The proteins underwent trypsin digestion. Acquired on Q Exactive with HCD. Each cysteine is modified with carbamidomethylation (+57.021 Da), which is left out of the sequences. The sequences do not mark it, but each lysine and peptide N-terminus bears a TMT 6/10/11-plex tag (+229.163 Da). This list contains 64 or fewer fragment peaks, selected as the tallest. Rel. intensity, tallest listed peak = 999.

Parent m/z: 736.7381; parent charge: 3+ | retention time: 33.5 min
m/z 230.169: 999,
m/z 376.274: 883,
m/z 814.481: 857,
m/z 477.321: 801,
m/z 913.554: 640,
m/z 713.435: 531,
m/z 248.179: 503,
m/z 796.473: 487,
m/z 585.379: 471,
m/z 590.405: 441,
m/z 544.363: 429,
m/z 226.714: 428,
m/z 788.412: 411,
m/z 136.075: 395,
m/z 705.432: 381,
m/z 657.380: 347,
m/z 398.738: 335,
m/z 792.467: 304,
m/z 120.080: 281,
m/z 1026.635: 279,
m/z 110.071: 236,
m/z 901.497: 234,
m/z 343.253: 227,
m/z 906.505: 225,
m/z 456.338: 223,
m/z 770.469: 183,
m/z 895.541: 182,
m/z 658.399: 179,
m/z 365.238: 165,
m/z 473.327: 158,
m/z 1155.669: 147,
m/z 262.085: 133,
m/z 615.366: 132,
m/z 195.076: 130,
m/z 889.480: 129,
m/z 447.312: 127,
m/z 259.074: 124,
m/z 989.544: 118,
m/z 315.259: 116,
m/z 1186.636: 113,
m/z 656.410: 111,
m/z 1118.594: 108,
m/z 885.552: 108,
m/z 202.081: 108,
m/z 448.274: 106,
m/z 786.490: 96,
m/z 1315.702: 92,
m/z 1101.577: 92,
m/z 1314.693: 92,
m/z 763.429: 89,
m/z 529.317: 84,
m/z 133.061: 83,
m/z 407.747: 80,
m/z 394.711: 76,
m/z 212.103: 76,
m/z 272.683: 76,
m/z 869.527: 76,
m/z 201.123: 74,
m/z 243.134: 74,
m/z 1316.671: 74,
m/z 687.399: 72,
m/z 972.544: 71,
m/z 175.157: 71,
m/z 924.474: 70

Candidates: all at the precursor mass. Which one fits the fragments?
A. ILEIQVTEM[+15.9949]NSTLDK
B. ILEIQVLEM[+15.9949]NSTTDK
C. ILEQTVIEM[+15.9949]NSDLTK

ILEQTVIEM[+15.9949]NSDLTK, choice C.

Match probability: 99%
Fragment matches:
376.27  y1
477.32  y2
590.41  y3
705.43  y4
792.47  y5
906.51  y6
343.25  b1
456.34  b2
585.38  b3
713.44  b4
814.48  b5
913.55  b6
1026.64  b7
1155.67  b8
889.48  y6-NH3
989.54  y7-CH4SO
1118.59  y8-CH4SO
924.47  y14-H2O++
796.47  b5-H2O
895.54  b6-H2O
315.26  a1
786.49  a5
885.55  a6
201.12  internal-TV
202.08  internal-NS
243.13  internal-LE
262.09  internal-M[+15.9949]N
230.17  cleaved tag